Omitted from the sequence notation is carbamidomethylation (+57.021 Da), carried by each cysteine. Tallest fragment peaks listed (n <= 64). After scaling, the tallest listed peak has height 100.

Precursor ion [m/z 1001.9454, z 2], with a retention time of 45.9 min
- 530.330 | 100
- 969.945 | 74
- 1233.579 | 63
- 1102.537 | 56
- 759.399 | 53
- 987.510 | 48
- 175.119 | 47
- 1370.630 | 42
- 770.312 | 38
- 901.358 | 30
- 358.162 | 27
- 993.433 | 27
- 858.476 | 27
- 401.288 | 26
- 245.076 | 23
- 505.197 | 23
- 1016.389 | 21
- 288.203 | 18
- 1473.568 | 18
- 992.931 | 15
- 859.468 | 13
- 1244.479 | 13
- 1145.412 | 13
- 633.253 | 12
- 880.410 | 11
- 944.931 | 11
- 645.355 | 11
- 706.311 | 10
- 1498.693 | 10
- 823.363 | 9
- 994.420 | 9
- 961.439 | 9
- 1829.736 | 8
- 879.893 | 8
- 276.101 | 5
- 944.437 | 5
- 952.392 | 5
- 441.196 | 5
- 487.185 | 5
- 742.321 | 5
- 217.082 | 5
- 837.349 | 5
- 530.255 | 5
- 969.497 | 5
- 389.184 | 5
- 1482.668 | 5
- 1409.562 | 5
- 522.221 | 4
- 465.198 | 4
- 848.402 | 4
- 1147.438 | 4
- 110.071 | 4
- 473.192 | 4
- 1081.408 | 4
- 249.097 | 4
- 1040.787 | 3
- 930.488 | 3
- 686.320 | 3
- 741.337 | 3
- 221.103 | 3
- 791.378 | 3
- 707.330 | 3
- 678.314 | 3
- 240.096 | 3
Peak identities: 530.330 y4 | 969.945 precursor-64(2+) | 1233.579 y10 | 1102.537 y9 | 759.399 y6 | 987.510 y8 | 175.119 y1 | 1370.630 y11 | 770.312 b6 | 901.358 b7 | 358.162 b3 | 993.433 precursor-17(2+) | 858.476 y7 | 401.288 y3 | 245.076 b2 | 505.197 b4 | 1016.389 b8 | 288.203 y2 | 1473.568 b12 | 992.931 precursor-18(2+) | 1244.479 b10 | 1145.412 b9 | 633.253 b5 | 944.931 y15(2+) 13C | 645.355 y5 | 706.311 b6-64 | 1498.693 y12 | 823.363 y13(2+) | 276.101 int M[Oxidation]Q | 944.437 y15(2+) | 441.196 b4-64 | 487.185 b4-18 | 742.321 a6 | 217.082 a2 | 969.497 y8-18 | 389.184 int LM[Oxidation]Q | 1409.562 b12-64 | 110.071 imm H | 741.337 y12-17(2+)
Sequence: DELM[Oxidation]QHMDEVNDELIR - 0.99
Chemical formula: C81H131N23O32S2
Monoisotopic mass: 2001.8772 Da
Error: -0.5 ppm
Intensity explained: 88%
Bond coverage: 15 of 15
Taxon: Homo sapiens
Precursor neutral mass: 2001.876 Da

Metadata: In terms of species, the sample is from Homo sapiens. Protein digestion was performed with trypsin. Fragmentation was carried out by HCD.